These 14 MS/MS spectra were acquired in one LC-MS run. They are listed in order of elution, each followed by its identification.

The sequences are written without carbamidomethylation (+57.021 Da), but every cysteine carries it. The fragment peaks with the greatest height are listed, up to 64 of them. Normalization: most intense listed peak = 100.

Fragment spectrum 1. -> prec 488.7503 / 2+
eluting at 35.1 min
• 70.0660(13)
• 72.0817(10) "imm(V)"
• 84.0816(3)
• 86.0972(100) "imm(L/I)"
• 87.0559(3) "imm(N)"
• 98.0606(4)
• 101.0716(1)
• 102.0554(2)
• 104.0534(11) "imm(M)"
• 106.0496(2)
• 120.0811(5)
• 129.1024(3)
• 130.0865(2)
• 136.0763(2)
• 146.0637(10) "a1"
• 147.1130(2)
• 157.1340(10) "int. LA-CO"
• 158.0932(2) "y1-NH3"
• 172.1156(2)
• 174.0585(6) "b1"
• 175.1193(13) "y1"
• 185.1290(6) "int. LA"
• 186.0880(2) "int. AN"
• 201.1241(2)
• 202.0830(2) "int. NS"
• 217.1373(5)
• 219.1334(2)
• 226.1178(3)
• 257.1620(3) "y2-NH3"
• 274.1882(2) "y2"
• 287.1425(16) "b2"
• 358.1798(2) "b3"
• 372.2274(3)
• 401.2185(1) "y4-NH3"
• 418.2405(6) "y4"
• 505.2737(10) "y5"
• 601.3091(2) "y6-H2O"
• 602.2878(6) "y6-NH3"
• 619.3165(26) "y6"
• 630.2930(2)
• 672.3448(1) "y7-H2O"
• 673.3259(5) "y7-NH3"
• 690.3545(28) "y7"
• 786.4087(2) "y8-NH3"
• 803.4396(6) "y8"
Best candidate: [Acetyl]-MLANSGSVR (secure, 99%)
Error: +5.4 ppm
Matched intensity: 84%
From protein: Amidohydrolase-related domain-containing protein (DPYSL5, A0ABI7XGR0)

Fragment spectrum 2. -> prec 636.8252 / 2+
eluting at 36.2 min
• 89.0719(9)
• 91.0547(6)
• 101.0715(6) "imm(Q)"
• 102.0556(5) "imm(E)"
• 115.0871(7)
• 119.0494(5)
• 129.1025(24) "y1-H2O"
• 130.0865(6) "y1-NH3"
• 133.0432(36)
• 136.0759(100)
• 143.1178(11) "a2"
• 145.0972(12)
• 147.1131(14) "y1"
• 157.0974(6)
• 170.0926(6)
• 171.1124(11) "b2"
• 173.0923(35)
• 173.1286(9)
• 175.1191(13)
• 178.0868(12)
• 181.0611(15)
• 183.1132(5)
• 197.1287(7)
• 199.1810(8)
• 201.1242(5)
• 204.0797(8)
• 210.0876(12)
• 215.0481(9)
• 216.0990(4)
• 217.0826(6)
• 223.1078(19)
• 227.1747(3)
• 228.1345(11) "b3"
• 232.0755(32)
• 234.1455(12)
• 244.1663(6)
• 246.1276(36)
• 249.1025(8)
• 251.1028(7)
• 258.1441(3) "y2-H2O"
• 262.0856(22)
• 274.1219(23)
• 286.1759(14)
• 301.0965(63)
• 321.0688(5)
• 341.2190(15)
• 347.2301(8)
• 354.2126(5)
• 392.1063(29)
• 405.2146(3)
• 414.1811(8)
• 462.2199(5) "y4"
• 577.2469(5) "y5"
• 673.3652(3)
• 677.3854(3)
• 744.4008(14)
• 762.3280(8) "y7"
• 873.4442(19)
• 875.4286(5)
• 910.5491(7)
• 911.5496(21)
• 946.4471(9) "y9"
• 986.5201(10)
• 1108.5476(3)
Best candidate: GLGVALGQDGEEK (probable, 90%)
Error: +0.1 ppm
Matched intensity: 14%
From protein: EF-hand domain-containing protein (SLC25A24, A0ABI7Y9C3)
Probable second peptide in the scan: TALLEANSTPVR, 2+, precursor 636.35. Ions: 173.0923 (b2), 175.1191 (y1), 286.1759 (b3), 673.3652 (y6), 744.4008 (y7), 873.4442 (y8)

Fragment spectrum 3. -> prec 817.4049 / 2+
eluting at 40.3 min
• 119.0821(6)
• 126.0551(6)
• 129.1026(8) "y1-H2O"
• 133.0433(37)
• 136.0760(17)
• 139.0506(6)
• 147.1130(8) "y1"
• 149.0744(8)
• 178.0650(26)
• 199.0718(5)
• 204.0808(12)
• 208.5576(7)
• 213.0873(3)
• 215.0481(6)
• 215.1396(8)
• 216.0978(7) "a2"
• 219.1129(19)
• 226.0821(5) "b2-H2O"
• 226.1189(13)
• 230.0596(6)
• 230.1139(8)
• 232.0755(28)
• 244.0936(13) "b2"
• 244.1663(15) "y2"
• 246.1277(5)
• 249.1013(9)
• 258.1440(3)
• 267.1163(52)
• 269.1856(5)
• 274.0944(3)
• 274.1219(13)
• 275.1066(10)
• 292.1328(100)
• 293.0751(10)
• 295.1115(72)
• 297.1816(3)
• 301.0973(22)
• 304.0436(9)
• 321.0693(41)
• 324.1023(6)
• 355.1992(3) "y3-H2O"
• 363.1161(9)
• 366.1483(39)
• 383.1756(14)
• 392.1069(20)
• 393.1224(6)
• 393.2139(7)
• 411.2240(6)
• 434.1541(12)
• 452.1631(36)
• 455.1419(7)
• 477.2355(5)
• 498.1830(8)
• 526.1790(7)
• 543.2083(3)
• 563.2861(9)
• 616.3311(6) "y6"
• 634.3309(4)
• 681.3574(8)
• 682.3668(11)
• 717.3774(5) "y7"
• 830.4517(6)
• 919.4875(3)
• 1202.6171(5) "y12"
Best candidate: NETSGSEVLTGVSEPK (probable, 90%)
Error: +6.7 ppm
Matched intensity: 9%
From protein: Gamma-aminobutyric acid type A receptor subunit beta1 (GABRB1, A0ABI7Y7J6)

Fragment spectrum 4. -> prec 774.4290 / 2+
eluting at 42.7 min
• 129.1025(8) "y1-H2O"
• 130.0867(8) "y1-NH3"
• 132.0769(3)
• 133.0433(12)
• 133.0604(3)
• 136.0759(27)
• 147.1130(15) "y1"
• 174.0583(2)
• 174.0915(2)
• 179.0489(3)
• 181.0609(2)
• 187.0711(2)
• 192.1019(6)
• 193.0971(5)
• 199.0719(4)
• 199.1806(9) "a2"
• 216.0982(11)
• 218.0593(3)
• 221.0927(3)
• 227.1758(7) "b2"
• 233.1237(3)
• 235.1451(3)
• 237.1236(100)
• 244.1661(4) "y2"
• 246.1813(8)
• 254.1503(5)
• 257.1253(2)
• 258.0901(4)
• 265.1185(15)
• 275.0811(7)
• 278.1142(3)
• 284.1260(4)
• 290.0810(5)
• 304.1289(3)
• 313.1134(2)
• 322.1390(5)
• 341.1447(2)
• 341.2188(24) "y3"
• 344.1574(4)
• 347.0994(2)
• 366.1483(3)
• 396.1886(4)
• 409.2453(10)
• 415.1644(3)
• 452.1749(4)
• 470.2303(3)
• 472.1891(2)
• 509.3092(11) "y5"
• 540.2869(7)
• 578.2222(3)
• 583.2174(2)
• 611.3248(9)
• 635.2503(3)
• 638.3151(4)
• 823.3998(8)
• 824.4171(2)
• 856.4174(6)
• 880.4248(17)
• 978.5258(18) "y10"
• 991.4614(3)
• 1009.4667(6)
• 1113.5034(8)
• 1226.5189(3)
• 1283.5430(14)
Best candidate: LLSQQPGSEVPAPPK (probable, 90%)
Error: +5.1 ppm
Matched intensity: 21%
From protein: Valine--tRNA ligase (VARS1, A0ABI7Y7N7)
Probable second peptide in the scan: TYGGCEGPDAMYVK, 2+, precursor 774.33. Ions: 246.1813 (y2), 265.1185 (b2), 322.1390 (b3), 409.2453 (y3), 540.2869 (y4), 611.3248 (y5), 823.3998 (y7), 880.4248 (y8), 1009.4667 (y9), 1226.5189 (y11), 1283.5430 (y12)

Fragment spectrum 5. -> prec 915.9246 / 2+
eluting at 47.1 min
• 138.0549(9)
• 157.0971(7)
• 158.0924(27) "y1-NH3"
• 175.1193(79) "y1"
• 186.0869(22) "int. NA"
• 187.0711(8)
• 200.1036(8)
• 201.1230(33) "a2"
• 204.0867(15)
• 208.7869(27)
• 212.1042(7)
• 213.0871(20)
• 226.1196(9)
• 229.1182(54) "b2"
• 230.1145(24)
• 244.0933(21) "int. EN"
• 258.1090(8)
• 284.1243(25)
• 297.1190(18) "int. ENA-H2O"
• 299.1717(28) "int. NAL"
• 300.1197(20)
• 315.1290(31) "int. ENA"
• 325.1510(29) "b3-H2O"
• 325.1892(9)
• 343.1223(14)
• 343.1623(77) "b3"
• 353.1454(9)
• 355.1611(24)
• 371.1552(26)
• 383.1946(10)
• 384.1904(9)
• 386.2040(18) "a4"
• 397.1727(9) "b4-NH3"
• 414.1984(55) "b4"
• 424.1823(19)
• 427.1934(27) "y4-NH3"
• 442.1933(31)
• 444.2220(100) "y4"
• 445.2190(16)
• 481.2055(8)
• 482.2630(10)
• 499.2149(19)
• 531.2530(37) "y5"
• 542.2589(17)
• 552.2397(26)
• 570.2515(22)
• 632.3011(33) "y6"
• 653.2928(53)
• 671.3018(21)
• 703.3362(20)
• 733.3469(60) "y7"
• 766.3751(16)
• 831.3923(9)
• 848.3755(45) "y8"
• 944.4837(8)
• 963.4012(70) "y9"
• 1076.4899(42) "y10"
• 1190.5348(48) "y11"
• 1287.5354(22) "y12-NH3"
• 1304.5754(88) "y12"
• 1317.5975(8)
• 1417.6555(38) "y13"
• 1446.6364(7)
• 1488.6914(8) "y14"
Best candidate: VENALNNLDDTTSPGDR (secure, 99%)
Error: -2.5 ppm
Matched intensity: 65%
From protein: Shroom family member 2 (SHROOM2, A0ABI7VWX5)

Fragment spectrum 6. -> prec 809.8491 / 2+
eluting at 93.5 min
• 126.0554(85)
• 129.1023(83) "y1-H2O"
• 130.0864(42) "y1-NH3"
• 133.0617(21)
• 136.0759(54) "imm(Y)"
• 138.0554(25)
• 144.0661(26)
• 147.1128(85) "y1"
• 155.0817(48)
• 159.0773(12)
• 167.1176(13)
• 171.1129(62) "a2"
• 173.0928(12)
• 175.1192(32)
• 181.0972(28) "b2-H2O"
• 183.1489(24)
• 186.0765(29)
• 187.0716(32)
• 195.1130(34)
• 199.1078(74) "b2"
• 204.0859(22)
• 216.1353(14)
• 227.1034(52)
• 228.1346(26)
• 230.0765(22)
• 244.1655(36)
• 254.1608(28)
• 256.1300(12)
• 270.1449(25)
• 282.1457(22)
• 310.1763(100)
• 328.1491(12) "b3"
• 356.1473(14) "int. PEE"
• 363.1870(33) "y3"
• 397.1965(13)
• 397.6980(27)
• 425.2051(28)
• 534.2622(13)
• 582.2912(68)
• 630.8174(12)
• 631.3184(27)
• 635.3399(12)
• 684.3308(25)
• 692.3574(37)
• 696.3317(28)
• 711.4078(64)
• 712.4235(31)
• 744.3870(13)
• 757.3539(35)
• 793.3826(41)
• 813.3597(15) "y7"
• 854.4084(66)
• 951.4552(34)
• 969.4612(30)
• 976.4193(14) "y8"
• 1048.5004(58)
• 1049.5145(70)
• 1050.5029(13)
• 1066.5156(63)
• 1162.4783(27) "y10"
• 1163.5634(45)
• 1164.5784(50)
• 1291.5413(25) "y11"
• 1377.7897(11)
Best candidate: TPEEGEYSYEASEK (secure, 99%)
Error: +9.5 ppm
Matched intensity: 25%
From protein: Microtubule associated protein 1B (MAP1B, A0ABI7Y8G7)

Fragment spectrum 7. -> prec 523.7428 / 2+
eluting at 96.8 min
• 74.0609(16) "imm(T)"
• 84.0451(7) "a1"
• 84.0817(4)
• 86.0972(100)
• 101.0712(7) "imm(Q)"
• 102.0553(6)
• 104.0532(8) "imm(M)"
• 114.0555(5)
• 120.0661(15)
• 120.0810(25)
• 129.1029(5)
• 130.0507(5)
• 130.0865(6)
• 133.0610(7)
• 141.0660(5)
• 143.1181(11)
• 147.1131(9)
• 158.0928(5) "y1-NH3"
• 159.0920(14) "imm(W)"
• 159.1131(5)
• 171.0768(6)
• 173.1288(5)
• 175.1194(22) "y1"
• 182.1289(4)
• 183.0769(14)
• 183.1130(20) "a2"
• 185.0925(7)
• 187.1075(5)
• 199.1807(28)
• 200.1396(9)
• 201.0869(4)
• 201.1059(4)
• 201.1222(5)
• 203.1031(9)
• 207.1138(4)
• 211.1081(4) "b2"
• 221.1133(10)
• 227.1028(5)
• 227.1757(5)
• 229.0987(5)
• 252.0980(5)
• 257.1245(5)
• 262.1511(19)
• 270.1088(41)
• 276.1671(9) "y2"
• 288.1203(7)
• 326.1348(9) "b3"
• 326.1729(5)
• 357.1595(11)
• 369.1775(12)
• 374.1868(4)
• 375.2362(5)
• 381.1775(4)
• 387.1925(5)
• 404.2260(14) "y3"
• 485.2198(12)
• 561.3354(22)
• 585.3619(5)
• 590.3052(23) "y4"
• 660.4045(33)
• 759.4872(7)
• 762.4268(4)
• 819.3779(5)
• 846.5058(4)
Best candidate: [Gln->pyro-Glu]-QVDMWQTR (secure, 99%)
Error: +5.7 ppm
Matched intensity: 22%
From protein: Transmembrane protein 65 (TMEM65, A0ABI7YIX9)

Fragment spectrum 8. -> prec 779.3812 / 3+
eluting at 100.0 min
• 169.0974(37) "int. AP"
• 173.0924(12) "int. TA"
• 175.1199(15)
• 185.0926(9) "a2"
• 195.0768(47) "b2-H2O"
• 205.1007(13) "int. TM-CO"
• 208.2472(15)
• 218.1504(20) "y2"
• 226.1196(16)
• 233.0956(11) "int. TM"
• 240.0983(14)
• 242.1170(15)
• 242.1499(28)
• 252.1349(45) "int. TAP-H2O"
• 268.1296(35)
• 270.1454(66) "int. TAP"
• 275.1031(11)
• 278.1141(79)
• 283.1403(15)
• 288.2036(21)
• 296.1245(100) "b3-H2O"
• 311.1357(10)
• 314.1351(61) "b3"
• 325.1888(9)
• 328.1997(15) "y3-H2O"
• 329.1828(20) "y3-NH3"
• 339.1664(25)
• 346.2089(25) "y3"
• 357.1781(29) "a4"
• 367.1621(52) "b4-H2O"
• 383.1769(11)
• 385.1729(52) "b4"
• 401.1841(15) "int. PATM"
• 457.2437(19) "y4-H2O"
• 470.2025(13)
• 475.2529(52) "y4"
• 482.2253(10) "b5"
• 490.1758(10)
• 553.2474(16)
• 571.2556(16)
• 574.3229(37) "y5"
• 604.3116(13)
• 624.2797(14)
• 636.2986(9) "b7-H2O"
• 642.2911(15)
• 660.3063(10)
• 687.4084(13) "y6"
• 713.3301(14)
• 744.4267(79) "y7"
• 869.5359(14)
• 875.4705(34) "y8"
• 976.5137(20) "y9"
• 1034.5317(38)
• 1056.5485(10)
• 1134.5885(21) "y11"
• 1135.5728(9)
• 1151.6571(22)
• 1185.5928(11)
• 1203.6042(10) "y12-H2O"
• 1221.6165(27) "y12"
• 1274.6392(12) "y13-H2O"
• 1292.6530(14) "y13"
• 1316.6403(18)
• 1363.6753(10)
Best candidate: [Gln->pyro-Glu]-QTTAPATMSTAASGTTMGLVEQAK (secure, 99%)
Error: +7.8 ppm
Matched intensity: 63%
From protein: calcium/calmodulin-dependent protein kinase (CAMK2B, A0ABI7XGT9)

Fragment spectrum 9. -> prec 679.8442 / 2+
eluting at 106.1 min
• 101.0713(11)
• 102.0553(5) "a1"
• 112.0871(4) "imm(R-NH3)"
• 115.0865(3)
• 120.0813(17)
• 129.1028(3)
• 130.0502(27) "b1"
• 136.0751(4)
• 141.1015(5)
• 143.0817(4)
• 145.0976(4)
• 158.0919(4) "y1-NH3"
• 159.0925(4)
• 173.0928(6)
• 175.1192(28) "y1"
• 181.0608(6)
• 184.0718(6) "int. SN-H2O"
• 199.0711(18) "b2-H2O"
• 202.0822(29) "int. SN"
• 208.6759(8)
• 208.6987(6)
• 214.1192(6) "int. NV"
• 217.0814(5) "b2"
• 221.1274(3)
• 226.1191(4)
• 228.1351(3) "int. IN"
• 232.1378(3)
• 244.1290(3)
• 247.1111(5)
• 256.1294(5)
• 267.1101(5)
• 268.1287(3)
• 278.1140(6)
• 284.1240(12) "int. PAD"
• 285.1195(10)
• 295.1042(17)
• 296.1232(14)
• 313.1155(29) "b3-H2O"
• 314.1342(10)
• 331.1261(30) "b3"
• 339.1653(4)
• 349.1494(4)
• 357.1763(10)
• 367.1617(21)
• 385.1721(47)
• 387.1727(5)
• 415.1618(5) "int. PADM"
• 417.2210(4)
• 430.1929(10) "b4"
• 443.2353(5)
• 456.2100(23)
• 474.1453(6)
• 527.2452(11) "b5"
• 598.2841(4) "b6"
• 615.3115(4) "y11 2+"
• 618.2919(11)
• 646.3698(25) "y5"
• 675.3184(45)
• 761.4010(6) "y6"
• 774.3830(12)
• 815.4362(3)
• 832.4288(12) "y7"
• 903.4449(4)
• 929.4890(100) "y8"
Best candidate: [Acetyl]-SSNVPADMINLR (secure, 99%)
Error: +5.8 ppm
Matched intensity: 51%
From protein: Ubiquitin-like protein (UBL3, A0ABI7Z6U5)

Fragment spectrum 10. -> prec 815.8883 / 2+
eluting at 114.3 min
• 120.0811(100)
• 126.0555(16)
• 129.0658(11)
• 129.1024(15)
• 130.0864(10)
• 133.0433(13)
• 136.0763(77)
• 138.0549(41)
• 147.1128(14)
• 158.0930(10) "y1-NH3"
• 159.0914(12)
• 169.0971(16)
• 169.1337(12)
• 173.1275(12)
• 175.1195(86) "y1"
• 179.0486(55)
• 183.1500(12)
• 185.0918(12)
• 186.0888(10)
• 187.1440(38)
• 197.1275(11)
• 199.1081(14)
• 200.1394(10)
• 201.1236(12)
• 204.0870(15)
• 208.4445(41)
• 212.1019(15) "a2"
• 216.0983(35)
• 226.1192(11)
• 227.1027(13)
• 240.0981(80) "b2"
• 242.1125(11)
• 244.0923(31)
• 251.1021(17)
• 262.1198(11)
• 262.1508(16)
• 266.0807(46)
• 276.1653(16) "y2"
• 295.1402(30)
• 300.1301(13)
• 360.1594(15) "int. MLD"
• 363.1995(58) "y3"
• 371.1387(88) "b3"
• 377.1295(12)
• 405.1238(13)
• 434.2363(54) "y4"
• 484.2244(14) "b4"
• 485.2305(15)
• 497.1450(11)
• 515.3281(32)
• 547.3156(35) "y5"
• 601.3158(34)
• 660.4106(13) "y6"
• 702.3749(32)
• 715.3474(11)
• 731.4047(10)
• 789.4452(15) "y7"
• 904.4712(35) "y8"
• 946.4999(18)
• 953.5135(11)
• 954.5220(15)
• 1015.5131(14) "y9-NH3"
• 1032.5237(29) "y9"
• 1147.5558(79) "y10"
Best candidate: [Gln->pyro-Glu]-QQMLDQDELLASTR (secure, 99%)
Error: -2.9 ppm
Matched intensity: 39%
From protein: Kinesin-like protein (KIF5C, A0ABI7XK01)

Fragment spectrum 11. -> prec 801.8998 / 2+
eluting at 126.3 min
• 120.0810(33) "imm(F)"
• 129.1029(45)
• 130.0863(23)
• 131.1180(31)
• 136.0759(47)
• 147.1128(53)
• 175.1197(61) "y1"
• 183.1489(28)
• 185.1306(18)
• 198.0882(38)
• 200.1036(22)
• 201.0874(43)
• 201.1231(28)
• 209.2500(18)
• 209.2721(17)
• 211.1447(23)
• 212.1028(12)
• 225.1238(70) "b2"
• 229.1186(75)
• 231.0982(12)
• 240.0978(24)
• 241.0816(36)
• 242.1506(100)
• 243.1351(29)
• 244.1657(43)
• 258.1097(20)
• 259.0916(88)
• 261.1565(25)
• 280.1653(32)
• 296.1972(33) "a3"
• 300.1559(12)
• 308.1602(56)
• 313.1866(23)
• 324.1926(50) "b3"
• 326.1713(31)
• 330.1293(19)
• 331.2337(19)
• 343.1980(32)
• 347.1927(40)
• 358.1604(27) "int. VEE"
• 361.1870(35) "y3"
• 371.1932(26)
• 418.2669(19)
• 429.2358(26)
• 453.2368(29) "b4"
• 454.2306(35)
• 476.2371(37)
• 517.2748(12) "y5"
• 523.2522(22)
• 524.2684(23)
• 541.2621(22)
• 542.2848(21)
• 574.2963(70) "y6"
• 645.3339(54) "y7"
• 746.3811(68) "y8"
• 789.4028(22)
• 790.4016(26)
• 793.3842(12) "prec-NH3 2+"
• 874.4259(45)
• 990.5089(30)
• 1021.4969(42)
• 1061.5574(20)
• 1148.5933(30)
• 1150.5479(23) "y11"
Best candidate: [Gln->pyro-Glu]-QLVEEFQTAGGVGER (secure, 99%)
Error: +10.3 ppm
Matched intensity: 26%
From protein: Choline/carnitine acyltransferase domain-containing protein (CRAT, A0ABI7XV32)

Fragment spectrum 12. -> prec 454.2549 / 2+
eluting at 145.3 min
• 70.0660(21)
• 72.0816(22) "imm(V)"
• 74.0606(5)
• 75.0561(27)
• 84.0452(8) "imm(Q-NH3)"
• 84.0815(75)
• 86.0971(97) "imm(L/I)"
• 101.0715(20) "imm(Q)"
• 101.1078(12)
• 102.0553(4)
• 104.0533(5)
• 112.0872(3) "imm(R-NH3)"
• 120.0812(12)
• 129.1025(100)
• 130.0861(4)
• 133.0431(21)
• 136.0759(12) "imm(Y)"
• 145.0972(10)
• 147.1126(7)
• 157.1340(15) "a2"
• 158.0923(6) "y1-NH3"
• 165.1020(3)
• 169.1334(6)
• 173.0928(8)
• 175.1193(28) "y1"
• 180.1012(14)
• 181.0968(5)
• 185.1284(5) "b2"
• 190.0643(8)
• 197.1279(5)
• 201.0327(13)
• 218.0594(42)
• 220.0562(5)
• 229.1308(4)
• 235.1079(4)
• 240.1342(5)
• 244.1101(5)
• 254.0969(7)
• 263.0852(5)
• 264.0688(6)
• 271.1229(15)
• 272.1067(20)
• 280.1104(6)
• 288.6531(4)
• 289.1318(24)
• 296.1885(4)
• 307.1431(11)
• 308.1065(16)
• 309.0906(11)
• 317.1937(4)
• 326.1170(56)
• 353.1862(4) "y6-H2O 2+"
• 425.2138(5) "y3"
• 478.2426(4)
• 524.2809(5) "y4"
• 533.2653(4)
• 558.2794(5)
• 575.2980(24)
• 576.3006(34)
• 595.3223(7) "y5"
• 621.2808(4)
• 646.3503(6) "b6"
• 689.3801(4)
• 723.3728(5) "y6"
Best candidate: ALQAVYSR (secure, 99%)
Error: +3.2 ppm
Matched intensity: 26%
From protein: NADP-dependent oxidoreductase domain-containing protein (A0ABI7ZPU9)

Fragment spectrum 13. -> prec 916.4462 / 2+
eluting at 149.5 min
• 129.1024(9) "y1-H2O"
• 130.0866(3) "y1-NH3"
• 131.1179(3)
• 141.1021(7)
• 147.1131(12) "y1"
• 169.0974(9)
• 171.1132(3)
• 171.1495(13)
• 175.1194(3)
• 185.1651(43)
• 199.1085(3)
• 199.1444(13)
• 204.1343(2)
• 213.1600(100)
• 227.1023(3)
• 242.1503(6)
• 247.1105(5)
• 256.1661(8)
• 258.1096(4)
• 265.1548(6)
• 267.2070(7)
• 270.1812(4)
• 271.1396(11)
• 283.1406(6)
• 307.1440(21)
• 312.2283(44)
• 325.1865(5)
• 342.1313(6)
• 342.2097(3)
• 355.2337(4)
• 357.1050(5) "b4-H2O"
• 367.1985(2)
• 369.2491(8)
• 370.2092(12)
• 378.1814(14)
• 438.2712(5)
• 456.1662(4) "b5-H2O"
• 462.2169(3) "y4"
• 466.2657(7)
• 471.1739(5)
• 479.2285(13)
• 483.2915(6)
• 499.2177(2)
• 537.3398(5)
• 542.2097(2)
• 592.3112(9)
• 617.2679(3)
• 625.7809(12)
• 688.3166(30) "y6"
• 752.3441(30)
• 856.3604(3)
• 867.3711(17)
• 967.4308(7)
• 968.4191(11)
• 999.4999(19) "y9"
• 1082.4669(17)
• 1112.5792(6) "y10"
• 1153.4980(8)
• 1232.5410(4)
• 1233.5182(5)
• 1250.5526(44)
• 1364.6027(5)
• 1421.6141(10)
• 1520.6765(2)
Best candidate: DGDSVM[Oxidation]VLPTIPEDEAK (probable, 90%)
Error: +12.1 ppm
Matched intensity: 13%
From protein: Peroxiredoxin-6 (PRDX6, A0ABI7WE97)

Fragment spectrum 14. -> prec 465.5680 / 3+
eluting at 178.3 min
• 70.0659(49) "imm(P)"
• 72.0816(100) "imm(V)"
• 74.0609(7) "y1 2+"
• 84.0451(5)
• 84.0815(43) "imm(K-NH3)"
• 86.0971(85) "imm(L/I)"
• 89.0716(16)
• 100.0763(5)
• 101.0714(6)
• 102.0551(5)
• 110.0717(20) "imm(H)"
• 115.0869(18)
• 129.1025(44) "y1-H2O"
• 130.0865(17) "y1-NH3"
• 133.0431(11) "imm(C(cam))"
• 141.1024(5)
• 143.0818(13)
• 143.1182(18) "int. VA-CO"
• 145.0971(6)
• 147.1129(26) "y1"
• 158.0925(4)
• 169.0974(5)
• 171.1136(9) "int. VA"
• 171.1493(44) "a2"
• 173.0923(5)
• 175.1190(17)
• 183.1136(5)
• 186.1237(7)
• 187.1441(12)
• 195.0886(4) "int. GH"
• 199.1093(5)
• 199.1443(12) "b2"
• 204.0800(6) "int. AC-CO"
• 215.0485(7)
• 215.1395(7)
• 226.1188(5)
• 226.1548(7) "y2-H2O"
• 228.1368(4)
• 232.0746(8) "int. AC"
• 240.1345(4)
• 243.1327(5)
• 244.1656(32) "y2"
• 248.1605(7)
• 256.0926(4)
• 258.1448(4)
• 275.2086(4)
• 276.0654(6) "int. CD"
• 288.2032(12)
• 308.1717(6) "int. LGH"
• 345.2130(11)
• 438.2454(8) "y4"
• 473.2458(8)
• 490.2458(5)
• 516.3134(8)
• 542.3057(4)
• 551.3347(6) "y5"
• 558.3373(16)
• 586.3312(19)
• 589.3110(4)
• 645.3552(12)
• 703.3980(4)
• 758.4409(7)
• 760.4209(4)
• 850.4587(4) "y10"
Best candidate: VVACDGGGGALGHPK (probable, 90%)
Error: +3.5 ppm
Matched intensity: 65%
From protein: NADH dehydrogenase [ubiquinone] iron-sulfur protein 6, mitochondrial (NDUFS6, A0ABI7VNU6)

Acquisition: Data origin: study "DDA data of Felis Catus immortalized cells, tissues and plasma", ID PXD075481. The sample was obtained from Felis catus. Experimental condition: material: brain tissue; health: healthy. enzyme=trypsin. These are HCD spectra acquired on Q Exactive HF.